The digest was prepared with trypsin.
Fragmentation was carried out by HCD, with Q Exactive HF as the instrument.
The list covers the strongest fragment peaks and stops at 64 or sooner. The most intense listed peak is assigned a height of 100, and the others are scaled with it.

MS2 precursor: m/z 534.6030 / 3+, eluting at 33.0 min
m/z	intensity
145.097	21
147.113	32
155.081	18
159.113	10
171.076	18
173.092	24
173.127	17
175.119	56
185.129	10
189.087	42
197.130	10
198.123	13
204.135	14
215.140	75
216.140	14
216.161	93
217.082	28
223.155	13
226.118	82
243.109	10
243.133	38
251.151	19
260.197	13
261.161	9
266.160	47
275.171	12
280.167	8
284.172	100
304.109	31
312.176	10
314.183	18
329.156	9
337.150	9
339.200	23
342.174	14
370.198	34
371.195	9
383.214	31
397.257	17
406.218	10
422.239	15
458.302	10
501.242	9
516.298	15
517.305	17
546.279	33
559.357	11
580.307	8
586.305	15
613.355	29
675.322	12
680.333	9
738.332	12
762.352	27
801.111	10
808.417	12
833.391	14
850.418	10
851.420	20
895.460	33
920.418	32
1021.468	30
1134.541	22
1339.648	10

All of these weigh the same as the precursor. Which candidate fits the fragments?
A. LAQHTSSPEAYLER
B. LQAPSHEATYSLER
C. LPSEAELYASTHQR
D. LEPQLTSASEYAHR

Best fit: D
Matching the b and y ions to the spectrum gives 3 for A, 1 for B, 1 for C and 12 for D.

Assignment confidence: high
Peak assignments:
- y1, 175.119
- a2, 215.140
- b2, 243.133
- y2, 312.176
- y5-H2O^2, 329.156
- int PQL, 339.200
- y3, 383.214
- y4, 546.279
- y5, 675.322
- y12^2, 680.333
- y6, 762.352
- y7, 833.391
- y8, 920.418
- y9, 1021.468
- y10, 1134.541